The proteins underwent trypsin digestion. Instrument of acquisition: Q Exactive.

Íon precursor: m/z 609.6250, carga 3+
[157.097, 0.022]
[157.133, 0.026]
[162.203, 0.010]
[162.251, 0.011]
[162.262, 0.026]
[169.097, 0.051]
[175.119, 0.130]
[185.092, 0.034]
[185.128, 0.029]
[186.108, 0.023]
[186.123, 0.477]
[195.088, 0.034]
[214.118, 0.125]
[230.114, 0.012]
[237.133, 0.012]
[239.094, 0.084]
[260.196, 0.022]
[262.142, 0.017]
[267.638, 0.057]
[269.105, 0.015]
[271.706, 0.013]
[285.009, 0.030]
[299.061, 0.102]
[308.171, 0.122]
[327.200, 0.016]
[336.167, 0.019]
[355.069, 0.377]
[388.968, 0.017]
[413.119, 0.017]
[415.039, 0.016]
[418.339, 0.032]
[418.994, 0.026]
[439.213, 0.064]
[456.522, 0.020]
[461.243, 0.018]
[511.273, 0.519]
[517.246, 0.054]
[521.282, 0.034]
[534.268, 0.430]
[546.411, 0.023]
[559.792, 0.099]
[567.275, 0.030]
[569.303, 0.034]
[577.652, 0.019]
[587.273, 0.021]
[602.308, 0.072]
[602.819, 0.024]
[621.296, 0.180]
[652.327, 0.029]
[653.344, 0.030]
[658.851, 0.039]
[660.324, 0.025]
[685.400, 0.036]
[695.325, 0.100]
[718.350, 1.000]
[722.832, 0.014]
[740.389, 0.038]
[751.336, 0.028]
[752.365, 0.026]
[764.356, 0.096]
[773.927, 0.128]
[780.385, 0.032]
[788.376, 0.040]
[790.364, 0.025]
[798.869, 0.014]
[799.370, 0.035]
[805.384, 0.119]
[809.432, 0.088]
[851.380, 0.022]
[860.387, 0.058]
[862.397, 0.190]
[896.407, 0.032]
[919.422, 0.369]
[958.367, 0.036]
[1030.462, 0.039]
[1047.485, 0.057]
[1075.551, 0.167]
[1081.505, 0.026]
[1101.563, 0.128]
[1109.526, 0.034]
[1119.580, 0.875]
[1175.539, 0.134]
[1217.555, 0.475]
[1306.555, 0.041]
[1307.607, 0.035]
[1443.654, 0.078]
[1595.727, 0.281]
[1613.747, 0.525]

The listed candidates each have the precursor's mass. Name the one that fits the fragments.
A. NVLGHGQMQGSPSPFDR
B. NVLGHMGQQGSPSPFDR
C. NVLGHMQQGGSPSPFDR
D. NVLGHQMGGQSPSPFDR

The peptide is NVLGHMQQGGSPSPFDR (C).

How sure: very strong
Fragment assignments: {"y6": 718.35, "y15": 1613.75, "a2": 186.12, "y4": 534.27, "y9": 919.42, "y15-H2O": 1595.73, "y8": 862.40, "y5": 621.30, "y11": 1175.54, "y1": 175.12, "b2": 214.12, "int. LGH": 308.17, "y7": 805.38, "y13": 1443.65, "int. LGHM": 439.21, "y4(2+)": 267.64, "y10": 1047.49, "y4-NH3": 517.25, "y10-NH3": 1030.46, "b11": 1109.53, "int. SP": 185.09, "int. GH": 195.09, "b5": 521.28, "b7": 780.39, "b6": 652.33, "int. SP-CO": 157.10, "b3": 327.20, "int. HM": 269.11, "y15-NH3(2+)": 798.87}